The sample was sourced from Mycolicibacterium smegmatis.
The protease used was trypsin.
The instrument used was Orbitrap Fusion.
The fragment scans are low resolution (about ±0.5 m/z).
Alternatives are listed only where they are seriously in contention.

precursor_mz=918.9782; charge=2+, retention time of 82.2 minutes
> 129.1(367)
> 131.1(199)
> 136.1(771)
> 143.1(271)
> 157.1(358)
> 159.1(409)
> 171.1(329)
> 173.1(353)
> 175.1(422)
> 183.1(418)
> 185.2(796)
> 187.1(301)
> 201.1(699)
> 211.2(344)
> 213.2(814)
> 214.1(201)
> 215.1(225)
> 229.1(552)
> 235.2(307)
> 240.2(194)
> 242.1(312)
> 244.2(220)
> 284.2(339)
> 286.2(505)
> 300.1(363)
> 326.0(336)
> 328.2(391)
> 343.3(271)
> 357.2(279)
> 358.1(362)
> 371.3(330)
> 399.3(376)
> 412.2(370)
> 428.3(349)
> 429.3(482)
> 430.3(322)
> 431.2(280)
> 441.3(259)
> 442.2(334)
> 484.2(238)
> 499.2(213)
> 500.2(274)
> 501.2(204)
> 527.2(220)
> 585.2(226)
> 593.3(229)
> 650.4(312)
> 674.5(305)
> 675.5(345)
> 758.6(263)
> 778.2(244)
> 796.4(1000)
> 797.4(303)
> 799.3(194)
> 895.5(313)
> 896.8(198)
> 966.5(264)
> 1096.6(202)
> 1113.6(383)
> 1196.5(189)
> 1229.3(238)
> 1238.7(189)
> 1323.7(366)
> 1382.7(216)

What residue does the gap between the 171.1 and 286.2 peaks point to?
A gap of 115.1 fits aspartate (D), residue mass 115.0.

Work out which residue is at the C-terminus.
K, that is, lysine.

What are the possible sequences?
GLDLDPIFAVPTDAHGAK, probability 0.99

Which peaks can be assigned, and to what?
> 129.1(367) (y1-H2O)
> 131.1(199) (unassigned)
> 136.1(771) (unassigned)
> 143.1(271) (a2)
> 157.1(358) (unassigned)
> 159.1(409) (unassigned)
> 171.1(329) (b2)
> 173.1(353) (unassigned)
> 175.1(422) (unassigned)
> 183.1(418) (unassigned)
> 185.2(796) (unassigned)
> 187.1(301) (unassigned)
> 201.1(699) (unassigned)
> 211.2(344) (unassigned)
> 213.2(814) (unassigned)
> 214.1(201) (unassigned)
> 215.1(225) (unassigned)
> 229.1(552) (unassigned)
> 235.2(307) (unassigned)
> 240.2(194) (unassigned)
> 242.1(312) (unassigned)
> 244.2(220) (unassigned)
> 284.2(339) (unassigned)
> 286.2(505) (b3)
> 300.1(363) (unassigned)
> 326.0(336) (unassigned)
> 328.2(391) (unassigned)
> 343.3(271) (unassigned)
> 357.2(279) (unassigned)
> 358.1(362) (unassigned)
> 371.3(330) (unassigned)
> 399.3(376) (b4)
> 412.2(370) (y4)
> 428.3(349) (unassigned)
> 429.3(482) (unassigned)
> 430.3(322) (unassigned)
> 431.2(280) (unassigned)
> 441.3(259) (unassigned)
> 442.2(334) (unassigned)
> 484.2(238) (y10++)
> 499.2(213) (unassigned)
> 500.2(274) (unassigned)
> 501.2(204) (unassigned)
> 527.2(220) (unassigned)
> 585.2(226) (unassigned)
> 593.3(229) (b6-H2O)
> 650.4(312) (unassigned)
> 674.5(305) (unassigned)
> 675.5(345) (unassigned)
> 758.6(263) (unassigned)
> 778.2(244) (unassigned)
> 796.4(1000) (y8)
> 797.4(303) (y8 13C)
> 799.3(194) (unassigned)
> 895.5(313) (y9)
> 896.8(198) (unassigned)
> 966.5(264) (y10)
> 1096.6(202) (y11-NH3)
> 1113.6(383) (y11)
> 1196.5(189) (unassigned)
> 1229.3(238) (unassigned)
> 1238.7(189) (unassigned)
> 1323.7(366) (y13)
> 1382.7(216) (unassigned)

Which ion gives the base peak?
Assignment for m/z 796.4: y8, i.e. the last 8 residues (PTDAHGAK), charge 1+.

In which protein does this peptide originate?
Ferredoxin-dependent glutamate synthase 1 (MSMEG_3225, A0QXA1), residues 1209 to 1226.

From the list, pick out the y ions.
y4, y8, y9, y10, y11 and y13.

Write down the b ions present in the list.
b2, b3 and b4.